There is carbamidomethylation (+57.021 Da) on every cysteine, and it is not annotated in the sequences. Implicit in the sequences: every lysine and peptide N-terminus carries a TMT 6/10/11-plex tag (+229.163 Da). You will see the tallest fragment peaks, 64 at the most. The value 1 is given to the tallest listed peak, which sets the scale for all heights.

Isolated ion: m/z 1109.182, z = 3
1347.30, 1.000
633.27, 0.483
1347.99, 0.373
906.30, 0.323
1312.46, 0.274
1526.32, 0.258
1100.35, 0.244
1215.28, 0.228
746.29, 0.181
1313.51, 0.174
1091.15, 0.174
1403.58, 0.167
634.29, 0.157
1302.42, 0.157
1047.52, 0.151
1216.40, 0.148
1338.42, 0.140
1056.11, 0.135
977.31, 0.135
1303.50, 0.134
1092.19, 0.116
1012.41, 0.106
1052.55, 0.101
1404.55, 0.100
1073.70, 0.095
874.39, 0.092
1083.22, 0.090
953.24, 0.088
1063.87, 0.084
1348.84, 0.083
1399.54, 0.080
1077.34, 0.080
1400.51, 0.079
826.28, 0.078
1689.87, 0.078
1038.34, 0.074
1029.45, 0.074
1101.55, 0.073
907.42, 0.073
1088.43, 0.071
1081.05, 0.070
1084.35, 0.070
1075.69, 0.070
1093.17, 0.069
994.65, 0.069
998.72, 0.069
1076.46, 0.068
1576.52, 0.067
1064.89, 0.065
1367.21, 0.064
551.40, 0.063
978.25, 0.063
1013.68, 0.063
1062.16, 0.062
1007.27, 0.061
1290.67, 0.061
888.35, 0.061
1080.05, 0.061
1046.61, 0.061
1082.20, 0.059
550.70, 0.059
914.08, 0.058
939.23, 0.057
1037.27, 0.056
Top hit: FASGNTVADGYSSSDSFTSDPEQIGSNVTR (90%)
Theoretical neutral mass: 3324.5221 Da
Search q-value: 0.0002
Protein match: RalBP1-associated Eps domain-containing protein 1 (REPS1, Q96D71)
Location: 503-532
Species: Homo sapiens
Neutral mass: 3324.524 Da
Order not fixed by the main ion series: F1-V7, D9-Y11, S13-F17, P21-E22, G25-R30
Ion assignments:
1347.30,b24++
633.27,y6+
906.30,b7+
1312.46,b11+
1100.35,y10+
1215.28,y11+
746.29,y7+
1313.51,b11+ isotope
1403.58,y13+
634.29,y6+ isotope
1302.42,y12+
1216.40,y11+ isotope
1338.42,b24-H2O++ or b24-NH3++
1056.11,b19++
977.31,b8+
1303.50,y12+ isotope
1012.41,b18++
1404.55,y13+ isotope
874.39,y8+
953.24,b17-H2O++ or b17-NH3++
1399.54,b12+
1400.51,b12+ isotope
907.42,b7+ isotope
978.25,b8+ isotope
1007.27,y19++
550.70,y10++

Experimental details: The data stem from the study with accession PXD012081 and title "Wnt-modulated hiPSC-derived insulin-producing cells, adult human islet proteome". This one is from Homo sapiens. Proteins were subjected to digestion with trypsin. Instrument: Orbitrap Fusion (fragmentation by CID). Fragments were measured at unit resolution, so match them within 0.5 m/z.